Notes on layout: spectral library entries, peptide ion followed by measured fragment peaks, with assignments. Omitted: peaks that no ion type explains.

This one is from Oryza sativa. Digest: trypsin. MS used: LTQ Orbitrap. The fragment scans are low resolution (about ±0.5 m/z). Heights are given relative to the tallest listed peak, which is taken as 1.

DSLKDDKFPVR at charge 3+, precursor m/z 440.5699
[203.2 0.02] [b2]
[259.7 0.10] [y4++]
[274.2 0.04] [y2]
[324.0 0.11] [y5++]
[371.3 0.59] [y3]
[372.5 0.16] [y3 13C]
[381.5 1.00] [y6++]
[444.3 0.03] [b4]
[466.5 0.36] [b8-H2O++]
[475.2 0.13] [b8++]
[502.8 0.03] [y8++]
[518.4 0.26] [y4]
[519.5 0.05] [y4 13C]
[541.3 0.06] [b5-H2O]
[559.3 0.52] [b5 or y9++]
[674.4 0.05] [b6]
ID confidence: 99%

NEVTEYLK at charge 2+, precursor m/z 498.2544
[147.1 0.03] [y1]
[216.0 0.07] [a2]
[226.1 0.19] [b2-H2O]
[244.0 0.31] [b2]
[260.2 0.03] [y2]
[326.3 0.03] [b3-NH3]
[343.1 0.31] [b3]
[423.3 0.03] [y3]
[552.3 0.08] [y4]
[553.4 0.01] [y4 13C]
[653.4 0.58] [y5]
[719.2 0.03] [b6-NH3]
[752.4 1.00] [y6]
[753.4 0.02] [y6 13C]
[832.3 0.10] [b7-NH3]
[849.3 0.03] [b7]
ID confidence: 99%

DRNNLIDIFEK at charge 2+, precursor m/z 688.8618
[258.2 0.06] [y2-H2O]
[276.2 0.06] [y2]
[423.3 0.12] [y3]
[424.4 0.01] [y3 13C]
[536.4 0.48] [y4]
[537.4 0.04] [y4 13C]
[585.3 0.02] [a5]
[613.3 0.07] [b5]
[614.3 0.02] [b5 13C]
[631.6 0.87] [y10++]
[651.4 0.12] [y5]
[652.5 0.02] [y5 13C]
[680.2 0.14] [precursor-H2O++]
[698.5 0.03] [a6]
[726.4 0.24] [b6]
[727.5 0.03] [b6 13C]
[764.4 0.05] [y6]
[824.5 0.07] [b7-NH3]
[841.4 1.00] [b7]
[842.5 0.15] [b7 13C]
[954.5 0.32] [b8]
[955.6 0.06] [b8 13C]
[1073.6 0.02] [a9]
[1101.5 0.22] [b9]
[1102.7 0.03] [b9 13C]
[1105.5 0.02] [y9]
[1213.6 0.02] [b10-NH3]
[1230.6 0.26] [b10]
[1231.8 0.06] [b10 13C]
ID confidence: 99%

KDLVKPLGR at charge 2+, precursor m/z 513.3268
[226.2 0.08] [b2-H2O]
[232.3 0.09] [y2]
[244.1 0.14] [b2]
[339.4 0.04] [b3-H2O]
[357.2 0.09] [b3]
[391.8 0.09] [y7++]
[397.8 0.24] [b7++]
[428.3 0.04] [a4]
[442.3 0.67] [y4]
[443.3 0.12] [y4 13C]
[449.5 1.00] [y8++]
[456.3 0.14] [b4]
[457.5 0.04] [b4 13C]
[504.2 0.89] [precursor-H2O++]
[570.4 0.61] [y5]
[571.5 0.10] [y5 13C]
[584.4 0.13] [b5]
[585.3 0.04] [b5 13C]
[669.5 0.24] [y6]
[670.5 0.06] [y6 13C]
[782.6 0.29] [y7]
[783.7 0.12] [y7 13C]
[794.4 0.43] [b7]
[897.6 0.16] [y8]
[898.7 0.07] [y8 13C]
ID confidence: 99%